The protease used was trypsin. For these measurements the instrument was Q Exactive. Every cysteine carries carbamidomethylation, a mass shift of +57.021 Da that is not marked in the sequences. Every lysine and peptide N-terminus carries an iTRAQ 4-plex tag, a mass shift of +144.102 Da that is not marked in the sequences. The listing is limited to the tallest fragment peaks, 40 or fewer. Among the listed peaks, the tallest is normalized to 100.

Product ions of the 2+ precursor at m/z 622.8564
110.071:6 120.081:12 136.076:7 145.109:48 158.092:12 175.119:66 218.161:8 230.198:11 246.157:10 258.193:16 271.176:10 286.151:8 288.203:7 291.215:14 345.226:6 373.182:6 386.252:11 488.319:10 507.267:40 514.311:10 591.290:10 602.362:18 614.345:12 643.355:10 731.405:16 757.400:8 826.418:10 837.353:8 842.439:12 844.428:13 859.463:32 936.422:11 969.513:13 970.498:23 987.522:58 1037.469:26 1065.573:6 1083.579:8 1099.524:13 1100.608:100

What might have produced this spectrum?
1) LQQENSILR (99%)

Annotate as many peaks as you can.
  145.109 intact tag
  158.092 y(1)-NH3
  175.119 y(1)
  230.198 a(1)
  258.193 b(1)
  271.176 y(2)-NH3
  288.203 y(2)
  386.252 b(2)
  488.319 y(4)
  514.311 b(3)
  602.362 y(5)
  614.345 precursor-NH3²⁺
  643.355 b(4)
  731.405 y(6)
  757.400 b(5)
  826.418 b(6)-H2O
  842.439 y(7)-NH3
  844.428 b(6)
  859.463 y(7)
  969.513 y(8)-H2O
  970.498 y(8)-NH3
  987.522 y(8)